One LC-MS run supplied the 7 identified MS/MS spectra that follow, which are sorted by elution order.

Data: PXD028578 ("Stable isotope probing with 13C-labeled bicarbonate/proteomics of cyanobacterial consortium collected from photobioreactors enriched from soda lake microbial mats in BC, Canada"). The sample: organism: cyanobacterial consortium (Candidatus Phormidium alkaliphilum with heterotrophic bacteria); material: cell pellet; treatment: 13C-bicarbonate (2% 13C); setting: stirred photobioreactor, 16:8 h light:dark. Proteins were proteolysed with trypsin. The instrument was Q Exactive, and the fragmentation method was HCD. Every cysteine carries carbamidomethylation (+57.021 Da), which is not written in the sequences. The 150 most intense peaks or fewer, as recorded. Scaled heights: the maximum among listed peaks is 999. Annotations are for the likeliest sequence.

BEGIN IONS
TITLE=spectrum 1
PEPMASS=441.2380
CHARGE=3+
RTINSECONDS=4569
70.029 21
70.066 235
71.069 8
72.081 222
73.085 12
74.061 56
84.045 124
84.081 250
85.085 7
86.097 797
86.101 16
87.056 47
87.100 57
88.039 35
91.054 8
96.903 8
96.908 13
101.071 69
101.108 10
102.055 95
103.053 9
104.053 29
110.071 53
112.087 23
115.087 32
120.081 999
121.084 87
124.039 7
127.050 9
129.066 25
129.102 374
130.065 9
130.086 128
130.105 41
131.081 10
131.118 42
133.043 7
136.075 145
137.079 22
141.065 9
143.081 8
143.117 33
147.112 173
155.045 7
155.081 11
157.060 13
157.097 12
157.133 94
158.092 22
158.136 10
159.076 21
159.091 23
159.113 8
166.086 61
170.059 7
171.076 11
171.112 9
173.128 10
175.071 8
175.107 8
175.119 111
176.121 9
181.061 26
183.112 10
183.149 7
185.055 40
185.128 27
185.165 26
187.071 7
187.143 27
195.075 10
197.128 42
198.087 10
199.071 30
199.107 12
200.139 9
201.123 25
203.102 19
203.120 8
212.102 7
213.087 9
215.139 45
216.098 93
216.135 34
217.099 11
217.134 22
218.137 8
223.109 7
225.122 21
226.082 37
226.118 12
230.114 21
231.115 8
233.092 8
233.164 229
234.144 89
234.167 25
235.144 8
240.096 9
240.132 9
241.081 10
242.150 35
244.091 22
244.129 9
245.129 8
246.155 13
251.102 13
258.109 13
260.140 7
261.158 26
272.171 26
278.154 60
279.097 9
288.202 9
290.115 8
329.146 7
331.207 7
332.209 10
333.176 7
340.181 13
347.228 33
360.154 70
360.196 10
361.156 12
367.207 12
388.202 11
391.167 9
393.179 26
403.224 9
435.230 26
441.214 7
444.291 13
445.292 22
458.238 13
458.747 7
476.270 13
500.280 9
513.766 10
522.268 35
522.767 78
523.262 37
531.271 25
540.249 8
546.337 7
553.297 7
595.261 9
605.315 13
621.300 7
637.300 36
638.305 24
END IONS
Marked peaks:
ion	m/z
y1 +K	147.112
y1^2	74.061
y2 +S	234.144
y3 +L	347.228
y4 +E	476.270
y5 +E	605.315
y6^2 +K	367.207
y9^2 +QEA	531.271
b2 +FL	261.158
y1-18	129.102
y1-17	130.086
y2-18	216.135
y8-18^2	458.238
y9-18^2	522.268
y9-17^2	522.767
a2	233.164
precursor-18^3	435.230
int. LS-28	173.128
int. LS-18	183.112
int. AK	200.139
int. LS	201.123
int. QE-28	230.114
int. QE-18	240.096
int. LQ	242.150
int. QE	258.109
int. QEA	329.146
immonium E-18	84.045
immonium K-17	84.081
immonium L/I	86.097
immonium Q	101.071
immonium K	101.108
immonium E	102.055
immonium F	120.081
immonium K-17+i	85.085
immonium L/I+i	87.100
immonium F+i	121.084
y1-18+i	130.105
int. QE-28+i	231.115
a2+i	234.167
Call: FLQEAKEELSK
Confidence: 0.99
Share of listed intensity explained: 60% | Neutral mass: 1320.692 Da

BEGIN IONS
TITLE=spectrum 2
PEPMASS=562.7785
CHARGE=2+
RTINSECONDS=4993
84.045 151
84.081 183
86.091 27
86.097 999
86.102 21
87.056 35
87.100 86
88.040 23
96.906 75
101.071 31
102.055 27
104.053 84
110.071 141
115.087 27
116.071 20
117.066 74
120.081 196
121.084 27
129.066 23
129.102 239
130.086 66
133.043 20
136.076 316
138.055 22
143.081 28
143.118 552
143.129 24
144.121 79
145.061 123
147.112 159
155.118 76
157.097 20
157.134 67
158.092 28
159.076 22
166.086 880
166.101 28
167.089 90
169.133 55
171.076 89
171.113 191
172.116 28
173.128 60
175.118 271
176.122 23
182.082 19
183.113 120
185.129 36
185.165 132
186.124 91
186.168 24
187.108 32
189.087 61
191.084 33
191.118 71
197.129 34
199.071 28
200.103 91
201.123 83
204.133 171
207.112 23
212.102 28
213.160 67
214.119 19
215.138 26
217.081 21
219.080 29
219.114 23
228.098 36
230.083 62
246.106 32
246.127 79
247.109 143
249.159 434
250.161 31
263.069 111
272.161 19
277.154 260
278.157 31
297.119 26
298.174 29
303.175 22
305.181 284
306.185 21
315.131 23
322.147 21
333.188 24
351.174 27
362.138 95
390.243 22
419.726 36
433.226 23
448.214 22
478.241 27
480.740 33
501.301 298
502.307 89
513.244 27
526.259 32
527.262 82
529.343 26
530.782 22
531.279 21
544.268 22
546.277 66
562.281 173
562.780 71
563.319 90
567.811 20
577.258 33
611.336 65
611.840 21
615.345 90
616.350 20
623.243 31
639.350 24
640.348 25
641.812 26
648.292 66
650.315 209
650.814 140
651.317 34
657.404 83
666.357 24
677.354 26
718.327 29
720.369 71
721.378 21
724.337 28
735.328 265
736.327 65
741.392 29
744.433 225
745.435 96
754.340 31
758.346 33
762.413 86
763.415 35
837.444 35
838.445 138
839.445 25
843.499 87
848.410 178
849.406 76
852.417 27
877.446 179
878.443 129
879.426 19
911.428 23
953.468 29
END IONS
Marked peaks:
ion	m/z
y1 +R	175.118
y3 +AS	333.188
y4 +D	448.214
y5 +E	577.258
y6 +A	648.292
y7 +S	735.328
y8 +I	848.410
b2 +LY	277.154
b3 +I	390.243
b6 +SAE	677.354
y1-17	158.092
a2	249.159
precursor^2	562.780
int. ISA	272.161
immonium E-18	84.045
immonium L/I	86.097
immonium D	88.040
immonium E	102.055
immonium Y	136.076
immonium L/I+i	87.100
y1+i	176.122
a2+i	250.161
b2+i	278.157
y7+i	736.327
y8+i	849.406
Call: LYISAEDASR
Confidence: 0.90
Share of listed intensity explained: 27% | Neutral mass: 1123.542 Da

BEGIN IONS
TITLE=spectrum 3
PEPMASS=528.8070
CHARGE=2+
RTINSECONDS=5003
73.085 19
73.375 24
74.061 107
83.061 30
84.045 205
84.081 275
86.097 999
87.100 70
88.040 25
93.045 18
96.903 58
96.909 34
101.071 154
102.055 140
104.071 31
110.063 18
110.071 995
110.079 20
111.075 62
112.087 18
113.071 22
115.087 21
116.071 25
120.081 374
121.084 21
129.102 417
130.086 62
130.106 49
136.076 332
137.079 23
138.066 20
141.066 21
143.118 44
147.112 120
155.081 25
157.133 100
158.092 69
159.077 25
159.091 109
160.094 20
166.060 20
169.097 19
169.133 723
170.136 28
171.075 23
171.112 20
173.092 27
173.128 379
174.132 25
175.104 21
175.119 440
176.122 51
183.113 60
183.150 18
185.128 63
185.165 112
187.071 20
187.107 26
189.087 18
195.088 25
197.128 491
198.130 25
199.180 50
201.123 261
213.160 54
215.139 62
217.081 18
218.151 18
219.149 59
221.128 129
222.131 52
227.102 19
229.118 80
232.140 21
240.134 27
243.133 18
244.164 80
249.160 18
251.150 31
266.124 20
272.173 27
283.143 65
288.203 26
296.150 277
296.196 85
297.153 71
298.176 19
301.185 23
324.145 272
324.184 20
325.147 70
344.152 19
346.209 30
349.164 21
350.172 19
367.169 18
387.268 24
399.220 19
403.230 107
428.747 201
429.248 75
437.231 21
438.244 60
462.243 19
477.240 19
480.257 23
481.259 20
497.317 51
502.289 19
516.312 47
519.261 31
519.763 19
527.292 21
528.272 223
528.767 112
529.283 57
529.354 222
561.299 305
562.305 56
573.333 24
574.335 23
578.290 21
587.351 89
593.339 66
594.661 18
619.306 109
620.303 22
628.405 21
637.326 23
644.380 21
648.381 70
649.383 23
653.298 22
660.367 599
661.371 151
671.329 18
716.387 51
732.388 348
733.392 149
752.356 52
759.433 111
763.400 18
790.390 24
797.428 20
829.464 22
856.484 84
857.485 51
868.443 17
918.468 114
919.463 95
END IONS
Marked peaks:
ion	m/z
y1 +K	147.112
y2 +A	218.151
y4 +GA	346.209
y7 +GSA	561.299
y8 +V	660.367
y9 +V	759.433
y10 +P	856.484
y10^2	428.747
b2 +SL	201.123
b3 +P	298.176
y1-18	129.102
y1-17	130.086
b2-18	183.113
a2	173.128
int. PVV	296.196
immonium K-17	84.081
immonium L/I	86.097
immonium L/I+i	87.100
y1-18+i	130.106
a2+i	174.132
y10^2+i	429.248
y7+i	562.305
y8+i	661.371
y10+i	857.485
Call: SLPVVGSAGAAK
Confidence: 0.99
Share of listed intensity explained: 32% | Neutral mass: 1055.599 Da

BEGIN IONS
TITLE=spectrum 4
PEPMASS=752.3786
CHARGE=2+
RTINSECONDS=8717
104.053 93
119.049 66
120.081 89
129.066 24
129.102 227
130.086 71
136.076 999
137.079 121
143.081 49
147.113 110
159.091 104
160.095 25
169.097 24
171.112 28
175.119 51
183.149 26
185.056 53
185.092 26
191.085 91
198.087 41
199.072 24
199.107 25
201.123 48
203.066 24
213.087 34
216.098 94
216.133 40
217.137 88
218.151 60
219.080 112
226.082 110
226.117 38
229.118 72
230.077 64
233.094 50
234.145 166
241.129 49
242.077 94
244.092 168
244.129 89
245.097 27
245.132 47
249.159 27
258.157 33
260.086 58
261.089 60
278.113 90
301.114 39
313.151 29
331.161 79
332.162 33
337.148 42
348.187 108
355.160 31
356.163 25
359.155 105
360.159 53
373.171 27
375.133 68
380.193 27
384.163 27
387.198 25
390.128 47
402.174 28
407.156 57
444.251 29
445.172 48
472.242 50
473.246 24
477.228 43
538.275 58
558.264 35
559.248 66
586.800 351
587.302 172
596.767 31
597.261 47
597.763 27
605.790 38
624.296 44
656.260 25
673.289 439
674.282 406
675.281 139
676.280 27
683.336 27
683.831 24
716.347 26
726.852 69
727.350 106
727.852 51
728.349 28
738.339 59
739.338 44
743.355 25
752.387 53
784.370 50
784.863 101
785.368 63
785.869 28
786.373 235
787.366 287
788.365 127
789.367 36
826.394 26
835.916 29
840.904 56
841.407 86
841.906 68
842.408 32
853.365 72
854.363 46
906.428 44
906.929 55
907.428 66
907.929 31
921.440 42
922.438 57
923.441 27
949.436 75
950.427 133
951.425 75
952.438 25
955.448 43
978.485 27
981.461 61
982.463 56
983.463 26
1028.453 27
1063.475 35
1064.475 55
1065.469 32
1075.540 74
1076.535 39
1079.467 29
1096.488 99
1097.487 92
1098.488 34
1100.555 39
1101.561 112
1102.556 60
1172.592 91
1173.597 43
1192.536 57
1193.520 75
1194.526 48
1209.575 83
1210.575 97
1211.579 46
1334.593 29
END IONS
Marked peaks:
ion	m/z
y1 +K	147.113
y2 +A	218.151
y9	978.485
y10 +P	1075.540
y10^2	538.275
y11 +P	1172.592
y11^2	586.800
b2 +SM	219.080
y1-18	129.102
y1-17	130.086
y2-17	201.123
b8-18	826.394
a2	191.085
immonium M	104.053
immonium F	120.081
y11^2+i	587.302
y10+i	1076.535
y11+i	1173.597
Call: SMLPPGNFDVVEAK
Confidence: 0.90
Share of listed intensity explained: 16% | Neutral mass: 1502.743 Da

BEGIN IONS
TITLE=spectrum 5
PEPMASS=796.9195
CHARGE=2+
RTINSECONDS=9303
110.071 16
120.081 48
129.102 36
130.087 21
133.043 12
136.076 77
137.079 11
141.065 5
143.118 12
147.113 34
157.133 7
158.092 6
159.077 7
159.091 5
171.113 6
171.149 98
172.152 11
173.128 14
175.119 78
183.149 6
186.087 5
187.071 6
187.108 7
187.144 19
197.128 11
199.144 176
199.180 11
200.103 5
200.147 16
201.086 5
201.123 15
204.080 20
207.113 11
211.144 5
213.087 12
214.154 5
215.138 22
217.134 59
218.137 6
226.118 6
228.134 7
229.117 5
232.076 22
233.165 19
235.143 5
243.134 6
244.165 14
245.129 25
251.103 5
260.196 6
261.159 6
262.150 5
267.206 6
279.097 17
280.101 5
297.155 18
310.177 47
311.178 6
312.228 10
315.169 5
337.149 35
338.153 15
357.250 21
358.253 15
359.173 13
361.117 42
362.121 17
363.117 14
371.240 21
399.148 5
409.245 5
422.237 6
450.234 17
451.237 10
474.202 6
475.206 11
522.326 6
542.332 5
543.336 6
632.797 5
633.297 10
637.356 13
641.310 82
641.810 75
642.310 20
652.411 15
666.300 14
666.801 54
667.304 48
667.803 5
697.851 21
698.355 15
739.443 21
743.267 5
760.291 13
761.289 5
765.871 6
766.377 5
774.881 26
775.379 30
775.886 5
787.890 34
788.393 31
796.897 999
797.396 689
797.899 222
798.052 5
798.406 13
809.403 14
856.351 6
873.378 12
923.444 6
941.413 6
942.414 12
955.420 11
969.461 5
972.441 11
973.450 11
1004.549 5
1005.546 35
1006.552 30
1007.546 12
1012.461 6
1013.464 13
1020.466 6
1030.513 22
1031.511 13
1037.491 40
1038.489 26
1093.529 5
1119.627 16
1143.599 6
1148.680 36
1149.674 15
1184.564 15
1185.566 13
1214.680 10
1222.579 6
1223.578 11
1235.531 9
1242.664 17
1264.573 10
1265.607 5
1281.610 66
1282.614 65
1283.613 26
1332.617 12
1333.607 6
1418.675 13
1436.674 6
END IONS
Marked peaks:
ion	m/z
y1 +K	147.113
y2 +Y	310.177
y3 +V	409.245
y4 +L	522.326
y5 +D	637.356
y7 +GD	809.403
y8 +N	923.444
y9 +N	1037.491
y10 +F	1184.564
y11 +P	1281.610
y11^2	641.310
y12^2 +I	697.851
b2 +VV	199.144
b3 +I	312.228
y1-18	129.102
y1-17	130.087
y9-17	1020.466
y11-17^2	632.797
a2	171.149
int. PFN	359.173
immonium F	120.081
immonium Y	136.076
immonium Y+i	137.079
a2+i	172.152
b2+i	200.147
y2+i	311.178
y11^2+i	641.810
y11^2+2i	642.310
y12^2+i	698.355
y9+i	1038.489
y10+i	1185.566
y11+i	1282.614
y11+2i	1283.613
Call: VVIPFNNGDDLVYK
Confidence: 0.99
Share of listed intensity explained: 24% | Neutral mass: 1591.824 Da

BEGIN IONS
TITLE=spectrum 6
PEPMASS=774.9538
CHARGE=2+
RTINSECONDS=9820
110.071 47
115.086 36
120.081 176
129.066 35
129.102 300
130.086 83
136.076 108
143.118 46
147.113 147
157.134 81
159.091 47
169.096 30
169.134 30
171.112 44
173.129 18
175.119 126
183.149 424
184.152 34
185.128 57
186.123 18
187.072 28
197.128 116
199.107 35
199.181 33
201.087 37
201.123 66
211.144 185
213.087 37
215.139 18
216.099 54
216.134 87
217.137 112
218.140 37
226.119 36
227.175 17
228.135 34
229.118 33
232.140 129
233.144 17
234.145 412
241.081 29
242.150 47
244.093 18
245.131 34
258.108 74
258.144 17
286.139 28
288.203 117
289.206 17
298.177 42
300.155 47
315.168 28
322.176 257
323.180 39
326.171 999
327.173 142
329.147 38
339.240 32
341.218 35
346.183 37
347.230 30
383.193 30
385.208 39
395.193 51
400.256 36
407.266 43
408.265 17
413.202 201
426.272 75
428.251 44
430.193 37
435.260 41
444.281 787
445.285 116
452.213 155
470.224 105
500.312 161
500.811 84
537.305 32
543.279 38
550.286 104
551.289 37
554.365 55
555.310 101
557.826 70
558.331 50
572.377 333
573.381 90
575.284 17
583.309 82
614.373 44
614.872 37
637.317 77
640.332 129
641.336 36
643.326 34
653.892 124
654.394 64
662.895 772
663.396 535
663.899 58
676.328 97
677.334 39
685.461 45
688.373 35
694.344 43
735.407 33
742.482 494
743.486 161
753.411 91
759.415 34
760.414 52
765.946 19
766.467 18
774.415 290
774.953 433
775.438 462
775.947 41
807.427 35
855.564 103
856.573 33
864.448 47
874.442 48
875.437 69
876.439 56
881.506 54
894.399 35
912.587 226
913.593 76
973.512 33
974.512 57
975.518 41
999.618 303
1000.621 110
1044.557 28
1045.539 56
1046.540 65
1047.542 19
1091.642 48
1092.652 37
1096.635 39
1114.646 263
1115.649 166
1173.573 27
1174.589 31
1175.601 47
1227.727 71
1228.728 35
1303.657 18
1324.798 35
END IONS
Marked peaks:
ion	m/z
y1 +K	147.113
y2 +S	234.145
y3 +I	347.230
y4 +P	444.281
y5 +K	572.377
y6 +I	685.461
y7 +G	742.482
y8 +I	855.564
y9 +G	912.587
y10 +S	999.618
y10^2	500.312
y11 +D	1114.646
y11^2	557.826
y12 +L	1227.727
y12^2	614.373
y13^2 +P	662.895
b3 +[Gln->pyro-Glu]-QIP	322.176
b4 +L	435.260
b5 +D	550.286
b6 +S	637.317
b7 +G	694.344
b8 +I	807.427
b9 +G	864.448
y1-18	129.102
y1-17	130.086
y2-18	216.134
y4-18	426.272
y5-18	554.365
y11-18	1096.635
y13-18^2	653.892
b7-18	676.328
a2	197.128
a4	407.266
precursor-18^2	765.946
precursor^2	774.953
int. GI-28	143.118
int. GI	171.112
int. IS-28	173.129
int. IP-28	183.149
int. IS	201.123
int. IP	211.144
int. GIG	228.135
int. LD	229.118
int. SGI	258.144
int. PIS	298.177
int. SGIG	315.168
int. PLD	326.171
int. IKP	339.240
int. GIGI	341.218
int. PLDS	413.202
int. PLDSG	470.224
int. PLDSGI	583.309
int. IP-28+i	184.152
b3+i	323.180
int. PLD+i	327.173
a4+i	408.265
y4+i	445.285
y10^2+i	500.811
b5+i	551.289
y11^2+i	558.331
y5+i	573.381
y12^2+i	614.872
y13-18^2+i	654.394
y13^2+i	663.396
y13^2+2i	663.899
b7-18+i	677.334
y7+i	743.486
y8+i	856.573
y9+i	913.593
y10+i	1000.621
y11+i	1115.649
y12+i	1228.728
Call: [Gln->pyro-Glu]-QIPLDSGIGIKPISK
Confidence: 0.99
Share of listed intensity explained: 70% | Neutral mass: 1547.893 Da

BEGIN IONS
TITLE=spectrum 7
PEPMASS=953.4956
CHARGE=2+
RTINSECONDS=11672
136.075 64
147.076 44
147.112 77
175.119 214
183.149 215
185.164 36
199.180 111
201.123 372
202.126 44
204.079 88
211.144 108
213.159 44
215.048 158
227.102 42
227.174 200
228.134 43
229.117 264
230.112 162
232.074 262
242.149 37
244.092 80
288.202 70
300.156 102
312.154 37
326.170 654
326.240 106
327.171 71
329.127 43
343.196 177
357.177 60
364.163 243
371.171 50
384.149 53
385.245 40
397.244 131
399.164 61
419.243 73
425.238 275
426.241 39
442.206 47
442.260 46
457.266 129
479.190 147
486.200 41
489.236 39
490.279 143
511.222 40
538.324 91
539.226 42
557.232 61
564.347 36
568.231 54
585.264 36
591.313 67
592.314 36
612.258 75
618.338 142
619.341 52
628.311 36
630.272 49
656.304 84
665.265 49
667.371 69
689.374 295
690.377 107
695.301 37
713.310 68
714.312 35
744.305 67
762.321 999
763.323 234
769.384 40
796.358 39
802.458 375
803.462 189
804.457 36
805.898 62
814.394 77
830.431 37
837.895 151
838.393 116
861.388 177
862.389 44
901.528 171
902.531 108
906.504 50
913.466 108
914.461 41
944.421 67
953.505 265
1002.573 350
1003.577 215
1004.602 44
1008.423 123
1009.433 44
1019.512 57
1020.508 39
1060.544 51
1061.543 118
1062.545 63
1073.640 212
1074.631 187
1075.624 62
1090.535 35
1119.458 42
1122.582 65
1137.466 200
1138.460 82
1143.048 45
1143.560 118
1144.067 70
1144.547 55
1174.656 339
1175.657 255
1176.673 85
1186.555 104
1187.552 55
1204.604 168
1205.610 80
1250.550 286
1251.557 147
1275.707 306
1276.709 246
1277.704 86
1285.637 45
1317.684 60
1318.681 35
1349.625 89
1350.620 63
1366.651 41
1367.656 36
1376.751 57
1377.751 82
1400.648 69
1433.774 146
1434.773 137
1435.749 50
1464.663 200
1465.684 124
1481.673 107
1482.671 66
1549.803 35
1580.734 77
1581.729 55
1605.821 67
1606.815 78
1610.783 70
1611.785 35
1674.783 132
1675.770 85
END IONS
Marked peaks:
ion	m/z
y1 +R	175.119
y4 +LLY	564.347
y7 +NLD	906.504
y9 +TD	1122.582
y11 +DE	1366.651
y12 +D	1481.673
y13 +V	1580.734
b2 +LL	227.174
b3 +V	326.240
y11-17	1349.625
y12-17	1464.663
a2	199.180
immonium Y	136.075
y11-17+i	1350.620
y11+i	1367.656
y12+i	1482.671
y13+i	1581.729
Call: LLVVDDETDNLDLLYR
Confidence: 0.90
Share of listed intensity explained: 9% | Neutral mass: 1904.977 Da
Likely interfering peptide: DLAGDGTTTATVLAQAMIR, 2+, precursor 952.99. Ions: b2 229.117, y2 288.202, b3 300.156, b4 357.177, y3 419.243, y4 490.279, y5 618.338, b7 630.272, y6 689.374, y7 802.458, y8 901.528, y9 1002.573, y11 1174.656, y12 1275.707, y13 1376.751, y14 1433.774, y16 1605.821